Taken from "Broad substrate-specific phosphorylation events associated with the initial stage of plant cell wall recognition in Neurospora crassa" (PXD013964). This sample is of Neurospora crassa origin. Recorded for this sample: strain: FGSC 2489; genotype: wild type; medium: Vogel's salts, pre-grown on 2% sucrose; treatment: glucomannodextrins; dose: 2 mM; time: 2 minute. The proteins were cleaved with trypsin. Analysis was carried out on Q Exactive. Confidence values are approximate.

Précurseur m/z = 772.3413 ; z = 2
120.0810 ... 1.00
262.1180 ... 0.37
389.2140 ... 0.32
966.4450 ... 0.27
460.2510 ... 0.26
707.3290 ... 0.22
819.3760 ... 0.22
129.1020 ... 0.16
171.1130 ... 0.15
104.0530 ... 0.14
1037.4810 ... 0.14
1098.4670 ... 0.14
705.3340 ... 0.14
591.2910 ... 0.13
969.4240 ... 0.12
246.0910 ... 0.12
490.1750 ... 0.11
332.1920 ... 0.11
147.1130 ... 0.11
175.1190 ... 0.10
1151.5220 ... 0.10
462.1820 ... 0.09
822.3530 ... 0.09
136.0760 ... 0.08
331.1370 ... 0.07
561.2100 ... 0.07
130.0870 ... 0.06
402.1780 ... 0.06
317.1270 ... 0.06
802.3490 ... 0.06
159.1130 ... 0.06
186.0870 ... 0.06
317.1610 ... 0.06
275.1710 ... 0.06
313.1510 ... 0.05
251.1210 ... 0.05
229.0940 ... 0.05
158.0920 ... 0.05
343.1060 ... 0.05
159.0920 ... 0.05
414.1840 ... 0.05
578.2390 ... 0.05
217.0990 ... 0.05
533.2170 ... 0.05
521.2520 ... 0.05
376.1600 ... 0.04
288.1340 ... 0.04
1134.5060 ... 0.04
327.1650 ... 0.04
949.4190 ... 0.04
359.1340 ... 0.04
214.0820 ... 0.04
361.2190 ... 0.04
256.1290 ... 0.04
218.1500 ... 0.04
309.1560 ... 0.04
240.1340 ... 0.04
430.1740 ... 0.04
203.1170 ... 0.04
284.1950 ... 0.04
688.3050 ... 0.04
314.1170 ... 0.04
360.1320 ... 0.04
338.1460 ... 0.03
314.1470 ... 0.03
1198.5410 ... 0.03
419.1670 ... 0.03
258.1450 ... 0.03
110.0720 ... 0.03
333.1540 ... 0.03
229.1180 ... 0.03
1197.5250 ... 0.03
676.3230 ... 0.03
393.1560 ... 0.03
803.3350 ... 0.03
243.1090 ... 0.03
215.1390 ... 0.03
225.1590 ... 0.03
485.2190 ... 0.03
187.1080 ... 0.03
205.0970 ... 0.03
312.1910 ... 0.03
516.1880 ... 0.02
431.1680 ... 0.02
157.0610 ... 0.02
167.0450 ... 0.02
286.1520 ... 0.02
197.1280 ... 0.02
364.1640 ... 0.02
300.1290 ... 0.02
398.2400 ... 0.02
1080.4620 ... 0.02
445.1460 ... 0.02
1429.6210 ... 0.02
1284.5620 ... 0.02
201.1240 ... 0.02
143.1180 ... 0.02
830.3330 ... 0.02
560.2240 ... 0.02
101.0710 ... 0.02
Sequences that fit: {"GGFMNAFNNMAGGGAK": "99%"}
Elemental formula: C65H98N20O20S2
Calculated mass: 1542.6708 Da
Precursor mass error: -1.8 ppm
Bonds covered: 14 of 15
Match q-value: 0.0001
Precursor neutral mass: 1542.668 Da
Residues whose order the peaks leave open: none
Annotation:
104.0530	imm. M
120.0810	imm. F
129.1020	y1-18
130.0870	y1-17
147.1130	y1
158.0920	internal NA-28
186.0870	internal NA
201.1240	y2-17
205.0970	internal GF
218.1500	y2
229.0940	internal NN
243.1090	internal AGGG
246.0910	internal MN
258.1450	y3-17
262.1180	b3
275.1710	y3
317.1270	internal MNA
332.1920	y4
333.1540	internal NAF
360.1320	internal NNM
376.1600	internal FNN
389.2140	y5
393.1560	b4
431.1680	internal NNMA
460.2510	y6
490.1750	b5-17
560.2240	b6-18
561.2100	b6-17
578.2390	b6
591.2910	y7
688.3050	y8-17
705.3340	y8
802.3490	y9-17
819.3760	y9
949.4190	y10-17
966.4450	y10
1037.4810	y11
1134.5060	y12-17
1151.5220	y12
1429.6210	y14